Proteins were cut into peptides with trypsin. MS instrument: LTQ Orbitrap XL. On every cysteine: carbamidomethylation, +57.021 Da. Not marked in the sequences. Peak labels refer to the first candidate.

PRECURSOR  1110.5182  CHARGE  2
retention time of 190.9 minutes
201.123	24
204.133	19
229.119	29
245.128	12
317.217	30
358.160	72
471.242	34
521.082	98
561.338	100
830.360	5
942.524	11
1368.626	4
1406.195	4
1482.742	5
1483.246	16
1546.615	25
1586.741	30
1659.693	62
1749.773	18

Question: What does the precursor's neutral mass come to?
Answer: Computed: 2219.022 Da. Method: (m/z − 1.00728) × 2.

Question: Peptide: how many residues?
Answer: It has 18 residues.

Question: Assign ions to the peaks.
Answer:
m/z 204.133: y2
m/z 317.217: y3
m/z 561.338: y5
m/z 942.524: y8
m/z 1586.741: y13
m/z 1749.773: y14
m/z 229.119: b2
m/z 358.160: b3
m/z 471.242: b4
m/z 1546.615: b12
m/z 1659.693: b13
m/z 830.360: b13²⁺
m/z 201.123: a2
m/z 245.128: int PF

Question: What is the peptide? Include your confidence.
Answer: DIELYSMCEHHMLPFIGK - 99%